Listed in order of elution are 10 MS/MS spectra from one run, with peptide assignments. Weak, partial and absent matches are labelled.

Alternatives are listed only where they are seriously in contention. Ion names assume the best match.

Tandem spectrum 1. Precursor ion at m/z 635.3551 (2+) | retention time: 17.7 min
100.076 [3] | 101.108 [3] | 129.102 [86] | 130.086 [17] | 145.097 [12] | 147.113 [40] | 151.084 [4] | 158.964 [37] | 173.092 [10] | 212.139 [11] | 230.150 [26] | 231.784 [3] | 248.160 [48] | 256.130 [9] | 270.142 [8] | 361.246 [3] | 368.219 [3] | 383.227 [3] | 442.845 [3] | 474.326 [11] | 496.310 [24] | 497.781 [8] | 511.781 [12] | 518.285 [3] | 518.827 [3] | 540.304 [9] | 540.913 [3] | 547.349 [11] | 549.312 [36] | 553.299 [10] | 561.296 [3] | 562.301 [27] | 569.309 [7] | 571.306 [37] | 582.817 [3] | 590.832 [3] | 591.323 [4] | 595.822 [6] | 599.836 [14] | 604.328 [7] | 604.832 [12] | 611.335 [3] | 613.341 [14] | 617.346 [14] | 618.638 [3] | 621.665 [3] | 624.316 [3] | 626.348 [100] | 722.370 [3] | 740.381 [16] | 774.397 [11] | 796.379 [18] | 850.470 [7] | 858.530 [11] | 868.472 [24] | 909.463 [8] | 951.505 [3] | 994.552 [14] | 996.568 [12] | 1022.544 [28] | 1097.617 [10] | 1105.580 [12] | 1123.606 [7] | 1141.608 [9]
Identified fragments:
147.11: y1
248.16: y2
361.25: y3
474.33: y4
611.34: y5
740.38: y6
868.47: y7
996.57: y8
1097.62: y9
549.31: y9++
599.84: y10++
173.09: b2
796.38: b7
909.46: b8
1022.54: b9
511.78: b9++
1123.61: b10
562.30: b10++
129.10: y1-H2O
130.09: y1-NH3
230.15: y2-H2O
722.37: y6-H2O
850.47: y7-H2O
540.30: y9-H2O++
590.83: y10-H2O++
591.32: y10-NH3++
256.13: b3-H2O
1105.58: b10-H2O
553.30: b10-H2O++
145.10: a2
994.55: a9
626.35: prec-H2O++
101.11: immonium K
Putative peptide: ATTKKEDIITK + a sodium ion in place of a proton (+21.982 Da) (site open)
Confidence: highly likely
Lower-ranked matches: none

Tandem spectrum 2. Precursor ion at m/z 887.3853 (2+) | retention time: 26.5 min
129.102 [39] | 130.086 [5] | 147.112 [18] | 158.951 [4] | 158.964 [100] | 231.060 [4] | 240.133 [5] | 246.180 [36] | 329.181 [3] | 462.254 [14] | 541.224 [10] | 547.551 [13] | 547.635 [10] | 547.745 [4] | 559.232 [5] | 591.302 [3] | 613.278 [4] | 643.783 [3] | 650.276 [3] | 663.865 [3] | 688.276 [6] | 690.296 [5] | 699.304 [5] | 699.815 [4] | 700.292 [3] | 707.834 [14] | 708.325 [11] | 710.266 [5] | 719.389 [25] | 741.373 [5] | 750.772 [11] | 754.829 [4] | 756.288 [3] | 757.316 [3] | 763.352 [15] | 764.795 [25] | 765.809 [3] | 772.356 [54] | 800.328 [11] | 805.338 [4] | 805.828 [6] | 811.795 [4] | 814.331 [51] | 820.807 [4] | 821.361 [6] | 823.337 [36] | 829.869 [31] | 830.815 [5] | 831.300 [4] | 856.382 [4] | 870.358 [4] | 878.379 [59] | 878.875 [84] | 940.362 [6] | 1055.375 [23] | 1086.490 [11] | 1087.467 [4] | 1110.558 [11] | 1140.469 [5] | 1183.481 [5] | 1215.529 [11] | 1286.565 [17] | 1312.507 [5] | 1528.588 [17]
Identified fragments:
147.11: y1
246.18: y2
462.25: y4
591.30: y5
719.39: y6
1086.49: y9
1215.53: y10
1286.57: y11
643.78: y11++
707.83: y12++
772.36: y13++
829.87: y14++
231.06: b2
559.23: b5
688.28: b6
1055.38: b9
1312.51: b11
1528.59: b13
764.80: b13++
814.33: b14++
129.10: y1-H2O
130.09: y1-NH3
763.35: y13-H2O++
821.36: y14-NH3++
541.22: b5-H2O
756.29: b13-NH3++
878.38: prec-H2O++
878.88: prec-NH3++
329.18: EKA internal
Putative peptide: DDEKAETEDKESEVK with a sodium ion in place of a proton (+21.982 Da); the site is not settled
Confidence: highly likely
Lower-ranked matches: none

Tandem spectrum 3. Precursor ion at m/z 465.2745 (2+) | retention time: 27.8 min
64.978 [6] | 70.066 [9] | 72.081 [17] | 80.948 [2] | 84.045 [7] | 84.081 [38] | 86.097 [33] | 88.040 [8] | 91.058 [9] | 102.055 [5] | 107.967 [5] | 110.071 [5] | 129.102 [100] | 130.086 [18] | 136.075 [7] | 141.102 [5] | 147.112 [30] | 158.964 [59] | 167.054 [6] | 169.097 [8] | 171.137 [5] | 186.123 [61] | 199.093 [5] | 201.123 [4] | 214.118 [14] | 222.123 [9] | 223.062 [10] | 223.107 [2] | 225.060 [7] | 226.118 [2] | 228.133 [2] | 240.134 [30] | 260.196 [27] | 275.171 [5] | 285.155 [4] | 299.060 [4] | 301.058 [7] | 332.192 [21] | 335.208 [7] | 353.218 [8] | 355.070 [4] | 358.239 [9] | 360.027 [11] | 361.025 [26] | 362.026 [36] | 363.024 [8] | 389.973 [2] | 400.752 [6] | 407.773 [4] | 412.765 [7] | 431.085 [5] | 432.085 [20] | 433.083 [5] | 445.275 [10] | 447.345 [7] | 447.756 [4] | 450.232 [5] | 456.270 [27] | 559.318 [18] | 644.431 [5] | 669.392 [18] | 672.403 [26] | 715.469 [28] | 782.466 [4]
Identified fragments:
147.11: y1
275.17: y3
332.19: y4
445.28: y5
559.32: y6
672.40: y7
400.75: y8++
129.10: y1-H2O
130.09: y1-NH3
201.12: y2-NH3
240.13: b2-H2O
353.22: b3-H2O
102.06: a1
456.27: prec-H2O++
228.13: IGG internal
285.16: NIG internal
84.05: immonium E-H2O
84.08: immonium K-NH3
86.10: immonium L/I
Putative peptide: EKLNIGGAK
Confidence: highly likely
Lower-ranked matches: none
Backbone bonds with an ion: 7 of 8

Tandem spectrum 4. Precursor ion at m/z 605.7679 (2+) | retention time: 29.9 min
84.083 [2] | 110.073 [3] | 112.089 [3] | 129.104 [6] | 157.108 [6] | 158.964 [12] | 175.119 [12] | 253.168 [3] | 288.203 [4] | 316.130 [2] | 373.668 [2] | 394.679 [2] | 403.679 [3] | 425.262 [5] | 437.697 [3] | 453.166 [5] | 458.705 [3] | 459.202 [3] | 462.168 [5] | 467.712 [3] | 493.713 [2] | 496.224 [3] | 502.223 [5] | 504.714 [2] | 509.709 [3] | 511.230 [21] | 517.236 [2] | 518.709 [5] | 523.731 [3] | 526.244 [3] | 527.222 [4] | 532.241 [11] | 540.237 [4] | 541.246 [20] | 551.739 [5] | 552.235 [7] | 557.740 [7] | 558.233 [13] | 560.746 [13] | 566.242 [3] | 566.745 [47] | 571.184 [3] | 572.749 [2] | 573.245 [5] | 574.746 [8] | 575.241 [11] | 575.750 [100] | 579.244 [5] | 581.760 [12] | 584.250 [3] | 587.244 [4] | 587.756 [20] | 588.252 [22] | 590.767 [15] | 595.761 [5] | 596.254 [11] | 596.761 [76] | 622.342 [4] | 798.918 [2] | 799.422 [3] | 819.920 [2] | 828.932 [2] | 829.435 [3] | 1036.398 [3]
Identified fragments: none made
Putative peptide: not identified

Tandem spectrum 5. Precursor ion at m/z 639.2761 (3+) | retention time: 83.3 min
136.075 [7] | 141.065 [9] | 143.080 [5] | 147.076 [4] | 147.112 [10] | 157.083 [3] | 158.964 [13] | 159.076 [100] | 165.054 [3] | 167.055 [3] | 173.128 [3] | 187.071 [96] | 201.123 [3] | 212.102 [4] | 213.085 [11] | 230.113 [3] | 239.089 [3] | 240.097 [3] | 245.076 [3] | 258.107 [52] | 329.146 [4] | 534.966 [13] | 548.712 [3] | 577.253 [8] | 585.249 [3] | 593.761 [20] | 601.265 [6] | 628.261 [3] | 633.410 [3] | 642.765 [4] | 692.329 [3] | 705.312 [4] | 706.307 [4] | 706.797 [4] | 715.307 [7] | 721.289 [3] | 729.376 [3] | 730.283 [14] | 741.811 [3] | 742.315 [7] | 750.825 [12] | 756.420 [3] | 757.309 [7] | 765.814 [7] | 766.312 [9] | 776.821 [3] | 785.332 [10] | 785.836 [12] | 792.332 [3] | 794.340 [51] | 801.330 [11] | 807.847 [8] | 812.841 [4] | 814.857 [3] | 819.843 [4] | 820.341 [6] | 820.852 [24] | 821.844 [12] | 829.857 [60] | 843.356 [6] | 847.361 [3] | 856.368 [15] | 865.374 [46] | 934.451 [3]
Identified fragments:
147.11: y1
692.33: y6
715.31: y12++
750.83: y13++
794.34: y14++
829.86: y15++
865.37: y16++
577.25: y16+++
187.07: b2
258.11: b3
329.15: b4
642.77: y11-NH3++
706.31: y12-H2O++
706.80: y12-NH3++
741.81: y13-H2O++
742.32: y13-NH3++
785.33: y14-H2O++
785.84: y14-NH3++
820.85: y15-H2O++
856.37: y16-H2O++
240.10: b3-H2O
159.08: a2
230.11: a3
143.08: AA internal
173.13: SL-CO internal
201.12: SL internal
Putative peptide: DAAASAQDSLQQTGQQMK plus a calcium ion in place of two protons (+37.947 Da), site not determined
Confidence: less likely
Lower-ranked matches: none

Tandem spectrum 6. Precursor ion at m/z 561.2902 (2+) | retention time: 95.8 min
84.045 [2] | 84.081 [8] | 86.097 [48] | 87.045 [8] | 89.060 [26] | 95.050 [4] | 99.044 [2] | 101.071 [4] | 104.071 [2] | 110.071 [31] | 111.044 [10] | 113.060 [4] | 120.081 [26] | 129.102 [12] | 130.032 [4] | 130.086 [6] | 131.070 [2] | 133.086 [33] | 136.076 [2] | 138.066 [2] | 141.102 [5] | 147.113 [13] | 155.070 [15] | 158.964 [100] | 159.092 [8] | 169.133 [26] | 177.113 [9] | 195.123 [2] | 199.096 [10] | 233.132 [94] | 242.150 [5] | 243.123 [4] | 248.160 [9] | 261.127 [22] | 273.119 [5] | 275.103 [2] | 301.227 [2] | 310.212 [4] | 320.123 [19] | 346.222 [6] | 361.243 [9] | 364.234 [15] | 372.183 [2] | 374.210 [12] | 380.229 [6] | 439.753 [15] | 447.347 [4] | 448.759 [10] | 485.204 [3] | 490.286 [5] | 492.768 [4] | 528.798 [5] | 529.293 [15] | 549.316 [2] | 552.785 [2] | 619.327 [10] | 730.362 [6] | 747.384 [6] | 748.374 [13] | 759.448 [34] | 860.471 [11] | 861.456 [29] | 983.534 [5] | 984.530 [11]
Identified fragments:
147.11: y1
248.16: y2
361.24: y3
490.29: y4
619.33: y5
748.37: y6
861.46: y7
261.13: b2
374.21: b3
129.10: y1-H2O
130.09: y1-NH3
730.36: y6-H2O
310.21: b3-CH4SO
233.13: a2
529.29: prec-CH4SO++
84.05: immonium E-H2O
84.08: immonium K-NH3
86.10: immonium L/I
Putative peptide: M[+15.9949]IIQ[+0.9840]EELTK
Confidence: almost certain
Lower-ranked matches: none
Backbone bonds with an ion: 7 of 8

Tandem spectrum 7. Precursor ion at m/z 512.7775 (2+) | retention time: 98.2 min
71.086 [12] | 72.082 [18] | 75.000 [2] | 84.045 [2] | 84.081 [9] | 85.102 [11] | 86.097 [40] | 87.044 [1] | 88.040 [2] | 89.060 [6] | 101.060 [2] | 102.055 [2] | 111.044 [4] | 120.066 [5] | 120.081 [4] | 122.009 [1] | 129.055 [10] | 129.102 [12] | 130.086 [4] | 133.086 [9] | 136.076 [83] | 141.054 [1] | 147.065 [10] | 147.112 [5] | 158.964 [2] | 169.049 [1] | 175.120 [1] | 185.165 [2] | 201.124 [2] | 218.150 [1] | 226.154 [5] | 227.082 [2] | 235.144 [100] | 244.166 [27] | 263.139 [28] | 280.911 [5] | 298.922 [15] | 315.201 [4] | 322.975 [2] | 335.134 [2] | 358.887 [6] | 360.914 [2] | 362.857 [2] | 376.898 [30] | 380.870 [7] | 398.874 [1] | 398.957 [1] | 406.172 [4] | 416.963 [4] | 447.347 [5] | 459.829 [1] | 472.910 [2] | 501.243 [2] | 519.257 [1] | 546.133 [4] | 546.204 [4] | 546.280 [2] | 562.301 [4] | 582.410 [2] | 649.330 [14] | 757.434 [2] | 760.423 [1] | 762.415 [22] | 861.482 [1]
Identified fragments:
147.11: y1
244.17: y2
315.20: y3
562.30: y5
649.33: y6
762.42: y7
861.48: y8
263.14: b2
129.10: y1-H2O
130.09: y1-NH3
226.15: y2-H2O
235.14: a2
201.12: IS internal
335.13: SGW[+3.9949] internal
406.17: SGW[+3.9949]A internal
72.08: immonium V
84.08: immonium K-NH3
86.10: immonium L/I
136.08: immonium Y
Putative peptide: YVISGW[+3.9949]APK
Confidence: highly likely
Lower-ranked matches: none
Backbone bonds with an ion: 7 of 8

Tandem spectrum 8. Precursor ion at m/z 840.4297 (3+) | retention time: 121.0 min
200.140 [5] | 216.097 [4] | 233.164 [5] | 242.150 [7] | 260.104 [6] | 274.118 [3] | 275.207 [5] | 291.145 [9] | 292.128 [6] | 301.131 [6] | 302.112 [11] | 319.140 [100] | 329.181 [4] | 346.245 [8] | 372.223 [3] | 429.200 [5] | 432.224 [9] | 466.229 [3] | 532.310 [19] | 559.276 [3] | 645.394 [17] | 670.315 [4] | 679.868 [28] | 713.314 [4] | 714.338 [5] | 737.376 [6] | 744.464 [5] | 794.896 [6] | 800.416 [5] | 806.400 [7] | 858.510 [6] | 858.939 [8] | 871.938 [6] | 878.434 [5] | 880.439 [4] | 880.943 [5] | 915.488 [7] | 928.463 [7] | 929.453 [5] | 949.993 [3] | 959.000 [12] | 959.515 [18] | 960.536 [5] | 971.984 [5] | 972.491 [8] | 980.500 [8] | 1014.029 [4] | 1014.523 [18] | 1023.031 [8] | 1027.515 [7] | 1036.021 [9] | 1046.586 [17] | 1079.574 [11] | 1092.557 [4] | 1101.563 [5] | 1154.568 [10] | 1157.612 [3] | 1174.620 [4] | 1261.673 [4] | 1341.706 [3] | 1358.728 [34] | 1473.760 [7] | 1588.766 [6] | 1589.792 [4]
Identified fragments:
275.21: y2
346.25: y3
532.31: y5
645.39: y6
744.46: y7
858.51: y8
1046.59: y10
1261.67: y12
1358.73: y13
679.87: y13++
1473.76: y14
737.38: y14++
1588.77: y15
794.90: y15++
880.44: y16++
980.50: y18++
319.14: b3
432.22: b4
1157.61: y11-NH3
1341.71: y13-NH3
871.94: y16-NH3++
928.46: y17-NH3++
971.98: y18-NH3++
1036.02: y19-NH3++
1092.56: y20-NH3++
301.13: b3-H2O
302.11: b3-NH3
291.15: a3
200.14: AK internal
216.10: QS internal
242.15: IQ internal
329.18: IQS internal
372.22: SLK[+43.0058] internal
880.94: y16++ 13C
972.49: y18-NH3++ 13C
Putative peptide: NGFIQSLK[+43.0058]DDPSQSTNVLGEAKK
Confidence: highly likely
Lower-ranked matches: none
Backbone bonds with an ion: 15 of 22
Source protein: Immunoglobulin G-binding protein A (spa, P38507)
Taxon: Staphylococcus aureus

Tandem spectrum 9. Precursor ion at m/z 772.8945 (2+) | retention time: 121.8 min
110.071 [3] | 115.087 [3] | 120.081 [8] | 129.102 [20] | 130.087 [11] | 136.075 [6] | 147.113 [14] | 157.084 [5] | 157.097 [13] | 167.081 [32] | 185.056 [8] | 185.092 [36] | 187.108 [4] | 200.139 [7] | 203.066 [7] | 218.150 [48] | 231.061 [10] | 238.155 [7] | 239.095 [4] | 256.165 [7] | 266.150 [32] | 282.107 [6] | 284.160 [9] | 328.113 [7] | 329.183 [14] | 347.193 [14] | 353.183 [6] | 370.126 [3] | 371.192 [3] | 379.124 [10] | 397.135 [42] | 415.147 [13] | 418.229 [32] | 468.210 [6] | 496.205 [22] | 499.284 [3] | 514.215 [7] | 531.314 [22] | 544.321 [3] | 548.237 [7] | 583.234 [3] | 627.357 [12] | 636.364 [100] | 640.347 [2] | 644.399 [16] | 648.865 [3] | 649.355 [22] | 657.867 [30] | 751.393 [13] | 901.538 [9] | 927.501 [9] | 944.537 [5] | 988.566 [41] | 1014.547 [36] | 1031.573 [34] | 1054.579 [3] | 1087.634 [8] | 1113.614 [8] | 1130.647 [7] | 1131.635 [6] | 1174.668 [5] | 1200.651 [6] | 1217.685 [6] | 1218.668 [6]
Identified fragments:
147.11: y1
218.15: y2
347.19: y3
418.23: y4
531.31: y5
644.40: y6
944.54: y8
1031.57: y9
1130.65: y10
1217.69: y11
657.87: y12++
231.06: b2
328.11: b3
415.15: b4
514.22: b5
129.10: y1-H2O
130.09: y1-NH3
200.14: y2-H2O
329.18: y3-H2O
1014.55: y9-NH3
1113.61: y10-NH3
1200.65: y11-NH3
648.87: y12-H2O++
649.36: y12-NH3++
397.14: b4-H2O
496.21: b5-H2O
583.23: b6-H2O
203.07: a2
157.10: PS-CO internal
167.08: PS-H2O internal
185.09: PS internal
187.11: SV internal
266.15: PSV-H2O internal
284.16: PSV internal
371.19: PSVS internal
Putative peptide: DDPSVSK[+43.0058]EILAEAK
Confidence: highly likely
Lower-ranked matches: none
Backbone bonds with an ion: 11 of 13
Source protein: Immunoglobulin G-binding protein A (spa, P38507)
Taxon: Staphylococcus aureus

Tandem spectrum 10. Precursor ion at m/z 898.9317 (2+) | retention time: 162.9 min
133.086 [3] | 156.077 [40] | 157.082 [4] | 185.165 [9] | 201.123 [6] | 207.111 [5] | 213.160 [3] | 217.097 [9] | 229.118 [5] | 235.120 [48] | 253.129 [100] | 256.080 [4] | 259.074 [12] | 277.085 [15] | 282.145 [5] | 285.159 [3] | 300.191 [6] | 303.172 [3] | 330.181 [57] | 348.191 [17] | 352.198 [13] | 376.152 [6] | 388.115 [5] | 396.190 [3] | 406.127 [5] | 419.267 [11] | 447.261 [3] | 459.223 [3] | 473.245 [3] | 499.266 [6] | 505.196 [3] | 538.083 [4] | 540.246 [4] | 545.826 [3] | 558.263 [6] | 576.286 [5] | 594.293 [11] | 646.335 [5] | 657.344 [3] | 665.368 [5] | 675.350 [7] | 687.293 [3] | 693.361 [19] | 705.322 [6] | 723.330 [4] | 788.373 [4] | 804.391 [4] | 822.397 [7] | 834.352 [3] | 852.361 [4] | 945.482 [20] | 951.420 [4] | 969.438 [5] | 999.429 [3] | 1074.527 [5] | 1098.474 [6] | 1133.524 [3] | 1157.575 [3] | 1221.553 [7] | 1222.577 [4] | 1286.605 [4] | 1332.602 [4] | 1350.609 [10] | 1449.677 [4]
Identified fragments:
156.08: y1
253.13: y2
352.20: y3
499.27: y4
646.34: y5
945.48: y8
473.25: y8++
1074.53: y9
1221.55: y10
1350.61: y11
1449.68: y12
348.19: b3
447.26: b4
235.12: y2-H2O
1286.61: y11-CH4SO
1332.60: y11-H2O
217.10: b2-H2O
330.18: b3-H2O
705.32: b6-H2O
1133.52: b10-H2O
207.11: a2
419.27: a4
185.17: LV-CO internal
201.12: SL internal
213.16: LV internal
229.12: VE internal
259.07: EM[+15.9949]-H2O internal
277.09: EM[+15.9949] internal
300.19: SLV internal
376.15: VEM[+15.9949] internal
388.12: EM[+15.9949]E-H2O internal
396.19: TFF internal
406.13: EM[+15.9949]E internal
505.20: VEM[+15.9949]E internal
594.29: PTTFF internal
693.36: PTTFFV internal
157.08: y1 13C
Putative peptide: FSLVEM[+15.9949]EPTTFFVPH
Confidence: almost certain
Lower-ranked matches: none
Backbone bonds with an ion: 10 of 14
Peptide ends: one end was not made by the enzyme

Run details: Source species: Arabidopsis thaliana. Conditions of this sample: material: seedling nuclei; time: 10 days old; genotype: DEK3 T313D-GFP (phospho-mimic); treatment: GFP immunoprecipitation; extract: anti-GFP pull-down of cross-linked nuclear extract. The digestion used trypsin. Recorded with HCD fragmentation (instrument: Q Exactive).